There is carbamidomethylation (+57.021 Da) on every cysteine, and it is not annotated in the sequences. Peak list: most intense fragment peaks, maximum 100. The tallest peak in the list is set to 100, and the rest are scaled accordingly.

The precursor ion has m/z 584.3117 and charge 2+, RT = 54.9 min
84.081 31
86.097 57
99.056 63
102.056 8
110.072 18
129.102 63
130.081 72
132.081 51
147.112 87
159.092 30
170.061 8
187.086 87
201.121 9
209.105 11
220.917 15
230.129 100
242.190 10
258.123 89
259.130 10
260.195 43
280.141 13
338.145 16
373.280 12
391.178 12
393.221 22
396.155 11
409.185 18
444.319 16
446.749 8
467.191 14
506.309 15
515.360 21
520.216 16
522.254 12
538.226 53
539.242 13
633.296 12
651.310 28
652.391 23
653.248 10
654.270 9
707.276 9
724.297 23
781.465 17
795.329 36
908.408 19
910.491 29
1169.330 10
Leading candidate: AWEEHAAILK
Probability correct: 0.99
Mods: none
Formula: C54H82N14O15
Calculated mass: 1166.6084 Da
Intensity explained: 56%
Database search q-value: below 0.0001
Protein: Aminopeptidase PepS (pepS, A0A0H2ZQA9)
Position in protein: 190-199
Species: Streptococcus pneumoniae
Precursor neutral mass: 1166.609 Da
Explained peaks: 84.081 K-NH3 immonium, 86.097 L/I immonium, 102.056 E immonium, 110.072 H immonium, 129.102 y1-H2O, 147.112 y1, 159.092 W immonium, 230.129 a2, 258.123 b2, 260.195 y2, 280.141 internal-HAA, 338.145 internal-EHA, 373.280 y3, 393.221 internal-HAAI, 444.319 y4, 446.749 y8-H2O++, 515.360 y5, 724.297 b6, 781.465 y7, 795.329 b7, 908.408 b8, 910.491 y8

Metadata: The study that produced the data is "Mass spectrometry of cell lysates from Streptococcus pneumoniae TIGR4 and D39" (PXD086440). Species listed for the study: Streptococcus pneumoniae TIGR4 and Streptococcus pneumoniae D39. The protein sample was treated with trypsin for digestion. Instrument = Q Exactive HF.